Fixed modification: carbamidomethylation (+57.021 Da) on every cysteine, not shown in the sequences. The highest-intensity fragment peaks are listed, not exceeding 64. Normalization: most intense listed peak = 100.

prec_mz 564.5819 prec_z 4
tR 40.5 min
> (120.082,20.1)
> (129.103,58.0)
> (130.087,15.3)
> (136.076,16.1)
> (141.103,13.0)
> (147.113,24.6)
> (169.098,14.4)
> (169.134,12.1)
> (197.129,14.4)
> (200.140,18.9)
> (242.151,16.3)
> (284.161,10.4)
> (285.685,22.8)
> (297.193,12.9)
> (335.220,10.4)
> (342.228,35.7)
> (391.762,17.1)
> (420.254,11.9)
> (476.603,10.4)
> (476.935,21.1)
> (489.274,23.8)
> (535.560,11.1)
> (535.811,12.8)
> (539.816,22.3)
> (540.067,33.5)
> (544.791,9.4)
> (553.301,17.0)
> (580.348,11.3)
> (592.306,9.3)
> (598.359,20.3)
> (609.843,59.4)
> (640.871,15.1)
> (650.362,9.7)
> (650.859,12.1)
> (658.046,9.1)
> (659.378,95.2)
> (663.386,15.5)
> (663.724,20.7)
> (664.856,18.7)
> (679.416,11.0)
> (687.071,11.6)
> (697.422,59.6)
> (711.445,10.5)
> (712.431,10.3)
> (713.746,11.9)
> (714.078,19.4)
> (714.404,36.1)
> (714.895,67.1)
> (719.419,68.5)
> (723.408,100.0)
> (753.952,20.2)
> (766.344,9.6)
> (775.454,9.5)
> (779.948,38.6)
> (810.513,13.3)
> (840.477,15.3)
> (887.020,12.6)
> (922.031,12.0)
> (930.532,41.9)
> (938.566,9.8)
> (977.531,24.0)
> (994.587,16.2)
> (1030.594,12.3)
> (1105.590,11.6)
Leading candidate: VPAKSTLLQVLQHQRYFVK
Probability: 0.99
PTMs: none | Elemental formula: C105H171N29O26 | Error: +1.5 ppm | Explained intensity: 74% | Bonds covered: 13 of 18 | Protein: Tetratricopeptide repeat protein 4 (TTC4, O95801) | Protein's organism: Homo sapiens
Fragment annotation:
> (120.082,20.1) <imm(F)>
> (129.103,58.0) <y1-H2O>
> (130.087,15.3) <y1-NH3>
> (136.076,16.1) <imm(Y)>
> (141.103,13.0) <int(PA-CO)>
> (147.113,24.6) <y1>
> (169.098,14.4) <int(PA)>
> (169.134,12.1) <a2>
> (197.129,14.4) <b2>
> (200.140,18.9) <int(AK)>
> (242.151,16.3) <b5++>
> (284.161,10.4) <b6-NH3++>
> (285.685,22.8) <unknown>
> (297.193,12.9) <int(PAK)>
> (335.220,10.4) <unknown>
> (342.228,35.7) <unknown>
> (391.762,17.1) <unknown>
> (420.254,11.9) <unknown>
> (476.603,10.4) <unknown>
> (476.935,21.1) <unknown>
> (489.274,23.8) <y7++>
> (535.560,11.1) <unknown>
> (535.811,12.8) <unknown>
> (539.816,22.3) <y18++++>
> (540.067,33.5) <y18++++ isotope>
> (544.791,9.4) <y8-NH3++>
> (553.301,17.0) <y8++>
> (580.348,11.3) <unknown>
> (592.306,9.3) <unknown>
> (598.359,20.3) <int(PAKSTL)>
> (609.843,59.4) <y9++>
> (640.871,15.1) <unknown>
> (650.362,9.7) <unknown>
> (650.859,12.1) <y10-NH3++>
> (658.046,9.1) <unknown>
> (659.378,95.2) <y10++>
> (663.386,15.5) <y16+++>
> (663.724,20.7) <y16+++ isotope>
> (664.856,18.7) <unknown>
> (679.416,11.0) <b7-H2O>
> (687.071,11.6) <y17+++>
> (697.422,59.6) <b7>
> (711.445,10.5) <unknown>
> (712.431,10.3) <unknown>
> (713.746,11.9) <unknown>
> (714.078,19.4) <unknown>
> (714.404,36.1) <unknown>
> (714.895,67.1) <y11-NH3++>
> (719.419,68.5) <y18+++>
> (723.408,100.0) <y11++>
> (753.952,20.2) <unknown>
> (766.344,9.6) <unknown>
> (775.454,9.5) <unknown>
> (779.948,38.6) <y12++>
> (810.513,13.3) <b8>
> (840.477,15.3) <y6>
> (887.020,12.6) <y14++>
> (922.031,12.0) <unknown>
> (930.532,41.9) <y15++>
> (938.566,9.8) <b9>
> (977.531,24.0) <y7>
> (994.587,16.2) <y16++>
> (1030.594,12.3) <unknown>
> (1105.590,11.6) <y8>

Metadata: Sample species: Homo sapiens. The enzyme used for digestion was trypsin. Acquired with HCD fragmentation.